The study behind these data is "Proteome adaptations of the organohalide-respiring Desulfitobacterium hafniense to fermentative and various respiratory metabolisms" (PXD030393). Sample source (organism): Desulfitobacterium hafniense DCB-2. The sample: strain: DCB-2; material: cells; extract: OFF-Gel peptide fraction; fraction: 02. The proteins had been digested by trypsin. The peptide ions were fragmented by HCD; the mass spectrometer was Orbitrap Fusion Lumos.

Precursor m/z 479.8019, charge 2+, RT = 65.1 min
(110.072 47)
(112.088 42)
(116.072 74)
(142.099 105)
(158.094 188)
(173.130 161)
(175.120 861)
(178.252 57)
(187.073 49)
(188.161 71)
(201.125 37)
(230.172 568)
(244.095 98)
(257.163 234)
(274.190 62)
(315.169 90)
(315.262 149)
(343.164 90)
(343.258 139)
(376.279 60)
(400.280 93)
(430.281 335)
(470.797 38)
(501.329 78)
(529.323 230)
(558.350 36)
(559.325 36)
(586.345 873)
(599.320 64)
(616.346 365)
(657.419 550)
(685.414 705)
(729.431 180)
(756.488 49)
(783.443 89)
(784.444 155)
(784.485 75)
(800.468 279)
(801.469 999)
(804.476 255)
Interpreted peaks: 175.120 y1 +R; 274.190 y2 +V; 430.281 y4 +GV; 559.325 y5 +E; 616.346 y6 +G; 343.258 b1 +[+229.1629]-I; 400.280 b2 +G; 529.323 b3 +E; 586.345 b4 +G; 685.414 b5 +V; 784.485 b6 +V; 158.094 y1-17; 257.163 y2-17; 599.320 y6-17; 315.262 a1; 501.329 a3; 558.350 a4; 657.419 a5; 756.488 a6; 470.797 p-18(2+); 187.073 internal GE; 244.095 internal GEG; 343.164 internal GEGV; 112.088 imm R-17; 230.172 whole tag
Rank 1: [+229.1629]-IGEGVVR
Confidence in the match: firm
Mods: a TMT 6/10/11-plex tag on the N-terminus
Theoretical neutral mass: 957.5810 Da
Precursor error: +8.6 ppm
Bonds covered: 6 of 6
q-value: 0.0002
Taxon: Desulfitobacterium hafniense
Measured neutral mass: 957.589 Da
Order taken from the database: none